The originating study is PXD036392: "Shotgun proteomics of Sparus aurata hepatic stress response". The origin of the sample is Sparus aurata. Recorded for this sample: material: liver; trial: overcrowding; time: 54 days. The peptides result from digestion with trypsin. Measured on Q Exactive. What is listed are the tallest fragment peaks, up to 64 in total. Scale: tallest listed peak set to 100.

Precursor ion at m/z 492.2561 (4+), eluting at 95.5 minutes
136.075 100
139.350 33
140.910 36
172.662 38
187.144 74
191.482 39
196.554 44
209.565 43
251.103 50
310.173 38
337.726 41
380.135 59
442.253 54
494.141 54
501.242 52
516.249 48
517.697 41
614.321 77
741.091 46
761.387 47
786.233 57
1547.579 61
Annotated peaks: 136.075 is imm. Y | 187.144 is a2 | 310.173 is y2 | 501.242 is int. TRQD | 516.249 is y4-H2O | 761.387 is y6
Rank 1: TLTRQDLVDYINSHYK
Certainty: 0.60
Alternatives: n/a
Measured neutral mass: 1964.995 Da